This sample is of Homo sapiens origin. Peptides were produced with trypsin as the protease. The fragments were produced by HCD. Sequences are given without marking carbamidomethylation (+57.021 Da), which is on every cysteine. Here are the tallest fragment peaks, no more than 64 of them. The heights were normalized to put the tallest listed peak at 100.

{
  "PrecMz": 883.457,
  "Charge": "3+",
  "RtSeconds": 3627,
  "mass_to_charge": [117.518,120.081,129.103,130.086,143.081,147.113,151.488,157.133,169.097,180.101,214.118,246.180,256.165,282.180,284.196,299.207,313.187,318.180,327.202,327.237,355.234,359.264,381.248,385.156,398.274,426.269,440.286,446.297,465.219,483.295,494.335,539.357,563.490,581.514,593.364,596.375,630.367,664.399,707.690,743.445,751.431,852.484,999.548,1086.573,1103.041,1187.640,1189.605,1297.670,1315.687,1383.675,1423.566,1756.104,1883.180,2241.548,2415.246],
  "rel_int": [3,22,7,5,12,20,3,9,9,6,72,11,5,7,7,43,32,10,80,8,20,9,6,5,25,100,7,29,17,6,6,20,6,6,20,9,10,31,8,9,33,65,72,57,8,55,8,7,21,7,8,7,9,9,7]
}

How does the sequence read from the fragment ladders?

Neutral mass 2647.349 Da (precursor m/z 883.457, 3+).

y ladder, starting at 19.018 for water plus a proton, read from the C-terminus:
y1 147.113: +128.095 = K
y2 246.180: +99.067 = V
y3 359.264: +113.084 = L/I
y4 446.297: +87.033 = S
y5 593.364: +147.067 = F
y6 664.399: +71.035 = A
y7 751.431: +87.032 = S
y8 852.484: +101.053 = T
y9 999.548: +147.064 = F
y10 1086.573: +87.025 = S
y11 1187.640: +101.067 = T
y12 1315.687: +128.047 = Q
Gap between the last y ion and the whole peptide (MH+): 1332.67 = a stretch of undetermined residues

Start at 1.007 (a proton) and follow the b series from the N-terminus:
b2 143.081: +142.074 = a mass that would fit A + A
b3 214.118: +71.037 = A
b4 327.202: +113.084 = L/I
b5 426.269: +99.067 = V
b6 539.357: +113.088 = L/I
b7 596.375: +57.018 = G
b8 743.445: +147.070 = F

From b 743.445, y 1315.687 and the neutral mass: 590.23 = a stretch of undetermined residues

Reading, N- to C-terminus: <142.074>ALVLGF<590.23>QTSFTSAFSLVK (unresolved stretches are given as masses). Each L may be isoleucine.

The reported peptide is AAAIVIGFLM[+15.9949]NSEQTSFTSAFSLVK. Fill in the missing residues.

142.074: AA, 142.074 by calculation
590.23: LM[+15.9949]NSE, 590.237 by calculation
Its calculated mass is 2647.357 Da, and the precursor gives 2647.349.

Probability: 99%
Matched peaks: {"426.269": "b5", "327.202": "b4", "214.118": "b3", "999.548": "y9", "852.484": "y8", "1086.573": "y10", "1187.640": "y11", "299.207": "a4", "751.431": "y7", "664.399": "y6", "446.297": "y4", "398.274": "a5", "120.081": "Imm-F", "1315.687": "y12", "593.364": "y5", "147.113": "y1", "539.357": "b6", "355.234": "internal-AAIV", "465.219": "internal-GFLM[+15.9949]", "143.081": "b2", "246.180": "y2", "318.180": "internal-IGF", "596.375": "b7", "743.445": "b8", "359.264": "y3", "1103.041": "y20-H2O^2+", "284.196": "internal-AIV", "1297.670": "y12-H2O", "129.103": "y1-H2O", "130.086": "y1-NH3", "256.165": "internal-AAI"}